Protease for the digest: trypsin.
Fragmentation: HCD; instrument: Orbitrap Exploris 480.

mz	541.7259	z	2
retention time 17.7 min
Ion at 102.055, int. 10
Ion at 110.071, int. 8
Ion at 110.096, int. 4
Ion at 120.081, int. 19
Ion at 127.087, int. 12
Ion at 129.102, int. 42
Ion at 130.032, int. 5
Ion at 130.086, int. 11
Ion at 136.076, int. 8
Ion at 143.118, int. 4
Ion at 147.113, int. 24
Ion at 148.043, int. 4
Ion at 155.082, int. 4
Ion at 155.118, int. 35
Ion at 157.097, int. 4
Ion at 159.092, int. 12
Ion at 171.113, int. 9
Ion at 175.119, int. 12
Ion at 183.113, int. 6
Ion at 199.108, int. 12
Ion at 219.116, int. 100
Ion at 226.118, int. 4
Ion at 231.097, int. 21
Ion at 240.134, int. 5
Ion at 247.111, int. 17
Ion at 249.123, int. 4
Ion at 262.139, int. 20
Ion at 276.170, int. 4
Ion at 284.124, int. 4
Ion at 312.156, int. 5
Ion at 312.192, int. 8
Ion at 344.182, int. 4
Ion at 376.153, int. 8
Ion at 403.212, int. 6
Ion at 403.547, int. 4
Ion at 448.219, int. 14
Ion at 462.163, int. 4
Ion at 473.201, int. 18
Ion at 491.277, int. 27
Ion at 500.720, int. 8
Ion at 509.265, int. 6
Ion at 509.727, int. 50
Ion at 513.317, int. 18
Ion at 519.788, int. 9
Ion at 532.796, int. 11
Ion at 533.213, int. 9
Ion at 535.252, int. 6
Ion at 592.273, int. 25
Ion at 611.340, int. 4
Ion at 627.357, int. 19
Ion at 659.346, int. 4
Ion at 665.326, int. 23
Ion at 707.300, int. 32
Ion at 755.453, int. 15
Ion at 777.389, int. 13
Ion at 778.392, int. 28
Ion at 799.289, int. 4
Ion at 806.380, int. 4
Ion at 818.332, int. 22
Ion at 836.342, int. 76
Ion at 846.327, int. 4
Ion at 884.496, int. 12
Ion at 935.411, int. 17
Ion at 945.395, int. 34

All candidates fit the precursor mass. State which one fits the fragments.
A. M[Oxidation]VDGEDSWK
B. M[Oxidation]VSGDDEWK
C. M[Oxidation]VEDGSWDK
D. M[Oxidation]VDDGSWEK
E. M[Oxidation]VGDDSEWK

(C)

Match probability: 0.99
Peaks accounted for: 147.113 y1+; 262.139 y2+; 448.219 y3+; 535.252 y4+; 592.273 y5+; 707.300 y6+; 836.342 y7+; 935.411 y8+; 247.111 b2+; 376.153 b3+; 129.102 y1-H2O+; 130.086 y1-NH3+; 818.332 y7-H2O+; 183.113 b2-CH4SO+; 312.156 b3-CH4SO+; 219.116 a2+; 509.727 p-CH4SO++; 533.213 p-NH3++; 102.055 Imm-E; 159.092 Imm-W